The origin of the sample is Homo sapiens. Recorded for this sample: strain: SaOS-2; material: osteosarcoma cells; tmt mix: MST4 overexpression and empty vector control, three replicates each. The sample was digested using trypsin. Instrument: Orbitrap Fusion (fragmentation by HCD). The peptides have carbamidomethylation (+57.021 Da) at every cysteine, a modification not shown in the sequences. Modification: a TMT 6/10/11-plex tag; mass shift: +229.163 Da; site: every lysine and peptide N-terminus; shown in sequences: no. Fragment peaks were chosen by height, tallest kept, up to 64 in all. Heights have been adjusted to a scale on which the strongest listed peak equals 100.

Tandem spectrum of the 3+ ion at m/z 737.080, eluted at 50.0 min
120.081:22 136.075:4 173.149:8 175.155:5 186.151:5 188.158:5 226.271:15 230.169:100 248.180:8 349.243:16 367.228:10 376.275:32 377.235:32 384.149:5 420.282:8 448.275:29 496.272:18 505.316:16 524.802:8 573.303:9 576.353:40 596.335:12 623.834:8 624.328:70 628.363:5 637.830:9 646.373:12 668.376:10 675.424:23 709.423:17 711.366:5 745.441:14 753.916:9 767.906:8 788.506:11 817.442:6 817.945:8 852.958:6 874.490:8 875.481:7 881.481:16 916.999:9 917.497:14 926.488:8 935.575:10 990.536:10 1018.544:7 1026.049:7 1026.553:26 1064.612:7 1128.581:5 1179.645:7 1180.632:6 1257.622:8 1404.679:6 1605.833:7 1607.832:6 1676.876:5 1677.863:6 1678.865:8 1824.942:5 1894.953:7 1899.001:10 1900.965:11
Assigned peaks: 376.275 y1, 505.316 y2, 576.353 y3, 675.424 y4, 788.506 y5, 935.575 y6, 1064.612 y7, 1179.645 y8, 668.376 y9++, 881.481 y13++, 916.999 y14++, 377.235 b1, 448.275 b2, 646.373 b4, 745.441 b5, 874.490 b6, 573.303 b8++, 637.830 b9++, 711.366 b10++, 767.906 b11++, 817.442 b12++, 852.958 b13++, 628.363 b4-H2O, 1128.581 b8-NH3, 1257.622 b9-NH3, 349.243 a1, 420.282 a2, 120.081 F immonium, 230.169 whole tag, 817.945 b12++ isotope, 917.497 y14++ isotope
Candidates: {"FAPTVERDEFLVAEK": "99%"}
PTMs: only the fixed ones; Calculated monoisotopic mass: 2208.2196 Da; Matched intensity: 59%; Bonds covered: 13 of 14; From protein: Gamma-tubulin complex component 3 (TUBGCP3, Q96CW5); Protein's organism: Homo sapiens; Peptide ends: one end was not made by the enzyme; Residues the ladder does not order: P3-T4